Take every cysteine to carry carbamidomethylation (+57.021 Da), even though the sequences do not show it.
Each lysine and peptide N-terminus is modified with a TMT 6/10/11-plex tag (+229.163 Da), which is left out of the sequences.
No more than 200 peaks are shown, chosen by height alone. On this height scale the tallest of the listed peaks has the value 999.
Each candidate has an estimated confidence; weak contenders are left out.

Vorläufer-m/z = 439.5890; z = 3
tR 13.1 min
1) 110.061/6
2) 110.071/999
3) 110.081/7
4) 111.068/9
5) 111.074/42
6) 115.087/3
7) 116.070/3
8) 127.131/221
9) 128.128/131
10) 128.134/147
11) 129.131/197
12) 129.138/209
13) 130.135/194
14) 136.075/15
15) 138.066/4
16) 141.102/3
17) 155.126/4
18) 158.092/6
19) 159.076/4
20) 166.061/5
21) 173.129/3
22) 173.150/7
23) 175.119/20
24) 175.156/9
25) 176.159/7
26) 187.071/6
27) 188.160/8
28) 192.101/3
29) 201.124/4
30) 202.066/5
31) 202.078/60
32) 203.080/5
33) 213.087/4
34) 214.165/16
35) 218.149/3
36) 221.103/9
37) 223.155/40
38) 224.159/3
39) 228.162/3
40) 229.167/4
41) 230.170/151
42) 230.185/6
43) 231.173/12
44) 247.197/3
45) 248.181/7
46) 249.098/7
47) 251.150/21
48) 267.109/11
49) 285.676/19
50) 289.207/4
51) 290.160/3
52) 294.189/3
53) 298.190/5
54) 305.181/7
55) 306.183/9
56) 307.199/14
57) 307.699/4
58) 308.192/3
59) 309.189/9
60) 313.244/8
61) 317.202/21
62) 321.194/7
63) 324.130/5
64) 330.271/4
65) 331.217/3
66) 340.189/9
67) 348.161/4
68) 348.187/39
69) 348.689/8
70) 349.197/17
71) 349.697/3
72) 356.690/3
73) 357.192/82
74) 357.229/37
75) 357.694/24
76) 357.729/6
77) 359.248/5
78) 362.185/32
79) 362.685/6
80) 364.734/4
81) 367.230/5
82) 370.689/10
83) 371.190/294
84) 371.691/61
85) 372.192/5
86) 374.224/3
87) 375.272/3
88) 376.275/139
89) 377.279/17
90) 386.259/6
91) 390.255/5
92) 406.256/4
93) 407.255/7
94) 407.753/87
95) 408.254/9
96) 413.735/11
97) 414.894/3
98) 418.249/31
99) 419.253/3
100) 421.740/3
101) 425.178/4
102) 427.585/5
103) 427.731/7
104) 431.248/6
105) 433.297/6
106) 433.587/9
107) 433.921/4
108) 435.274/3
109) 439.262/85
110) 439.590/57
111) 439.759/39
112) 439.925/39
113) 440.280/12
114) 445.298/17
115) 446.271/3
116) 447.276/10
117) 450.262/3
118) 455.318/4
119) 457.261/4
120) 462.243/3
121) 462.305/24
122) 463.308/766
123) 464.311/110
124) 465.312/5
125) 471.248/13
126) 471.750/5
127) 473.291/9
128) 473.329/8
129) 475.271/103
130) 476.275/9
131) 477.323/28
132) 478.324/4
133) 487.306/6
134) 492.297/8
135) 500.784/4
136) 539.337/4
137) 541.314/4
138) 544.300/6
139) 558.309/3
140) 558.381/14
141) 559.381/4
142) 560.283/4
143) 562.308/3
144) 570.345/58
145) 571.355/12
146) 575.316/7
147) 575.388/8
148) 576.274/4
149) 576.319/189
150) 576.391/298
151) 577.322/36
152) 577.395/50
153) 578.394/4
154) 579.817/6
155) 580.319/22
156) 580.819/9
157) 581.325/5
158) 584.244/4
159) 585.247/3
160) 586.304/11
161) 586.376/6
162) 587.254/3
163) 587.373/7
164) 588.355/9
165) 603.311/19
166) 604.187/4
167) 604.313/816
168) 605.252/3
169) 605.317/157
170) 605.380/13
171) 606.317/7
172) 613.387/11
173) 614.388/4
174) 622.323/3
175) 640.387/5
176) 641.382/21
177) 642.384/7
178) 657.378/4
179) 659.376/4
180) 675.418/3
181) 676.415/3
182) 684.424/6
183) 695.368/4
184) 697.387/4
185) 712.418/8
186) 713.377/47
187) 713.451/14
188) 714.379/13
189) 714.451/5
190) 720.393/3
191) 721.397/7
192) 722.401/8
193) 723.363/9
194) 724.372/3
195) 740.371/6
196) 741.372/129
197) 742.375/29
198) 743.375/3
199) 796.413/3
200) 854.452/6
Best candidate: STGEHISK (0.99)
Mods: only the fixed ones; Elemental formula: C51[13C]8H99N13[15N]2O18; Precursor error: -3.8 ppm; Bond coverage: 7 of 7; Observed mass: 1315.745 Da; Order taken from the database: none
Peaks accounted for:
110.071,imm(H)
111.074,imm(H) isotope
127.131,reporter ion
128.128,reporter ion
128.134,reporter ion
129.131,reporter ion
129.138,reporter ion
130.135,reporter ion
159.076,internal TG
173.129,internal IS-CO
187.071,internal GE
201.124,internal IS
223.155,y2-H2O²⁺
230.170,tag ion
231.173,tag ion isotope
249.098,internal EH-H2O
251.150,internal HI
267.109,internal EH
289.207,a1
317.202,b1
324.130,internal GEH
357.229,y4²⁺
357.729,y4²⁺ isotope
359.248,y1-NH3
362.185,b5-H2O²⁺
362.685,b5-H2O²⁺ isotope
371.190,b5²⁺
371.691,b5²⁺ isotope
372.192,b5²⁺ 2nd isotope
376.275,y1
377.279,y1 isotope
390.255,a2
418.249,b2
419.253,b2 isotope
425.178,internal TGEH
427.731,b6²⁺
433.587,prec-H2O³⁺
433.921,prec-H2O³⁺ isotope
439.590,prec³⁺
439.925,prec³⁺ isotope
445.298,y2-H2O
447.276,a3
450.262,y6²⁺
457.261,b3-H2O
462.243,b7-H2O²⁺
463.308,y2
464.311,y2 isotope
465.312,y2 2nd isotope
471.248,b7²⁺
471.750,b7²⁺ isotope
475.271,b3
476.275,b3 isotope
500.784,y7²⁺
558.381,y3-H2O
559.381,y3-H2O isotope
576.319,a4
576.391,y3
577.322,a4 isotope
577.395,y3 isotope
578.394,y3 2nd isotope
586.304,b4-H2O
604.313,b4
605.317,b4 isotope
606.317,b4 2nd isotope
713.377,a5
713.451,y4
714.379,a5 isotope
714.451,y4 isotope
723.363,b5-H2O
724.372,b5-H2O isotope
741.372,b5
742.375,b5 isotope
743.375,b5 2nd isotope
854.452,b6

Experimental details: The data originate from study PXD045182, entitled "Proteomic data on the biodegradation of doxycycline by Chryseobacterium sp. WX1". Species of origin: Chryseobacterium sp. P567. Sample conditions: strain: WX1; material: cells; time: 24 h; medium: doxycycline degradation medium. Enzyme used for proteolysis: trypsin. Run on Orbitrap Exploris 480, fragmented with HCD.